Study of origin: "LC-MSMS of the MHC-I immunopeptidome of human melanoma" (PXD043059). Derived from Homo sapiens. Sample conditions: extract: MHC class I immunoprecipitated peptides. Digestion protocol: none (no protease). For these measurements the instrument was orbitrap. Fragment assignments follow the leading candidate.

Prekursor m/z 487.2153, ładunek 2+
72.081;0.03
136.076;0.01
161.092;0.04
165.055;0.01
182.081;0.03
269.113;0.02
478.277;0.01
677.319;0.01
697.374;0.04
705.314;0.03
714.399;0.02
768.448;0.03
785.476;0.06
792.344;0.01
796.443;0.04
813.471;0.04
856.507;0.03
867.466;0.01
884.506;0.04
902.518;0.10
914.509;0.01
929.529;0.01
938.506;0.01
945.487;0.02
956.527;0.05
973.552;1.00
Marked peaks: y1 +Y 182.081, y2 +S 269.113, b7 705.314, b8 +S 792.344, a7 677.319, Y immonium 136.076
Possible identities: {"RSSGSTESY": "fairly high"}
PTMs: none; Formula: C38H60N12O18; Precursor error: +1.2 ppm; Bonds covered: 2 of 8; Protein match: Pecanex-like protein 1 (PCNX1, Q96RV3); Organism: Homo sapiens; Precursor neutral mass: 972.416 Da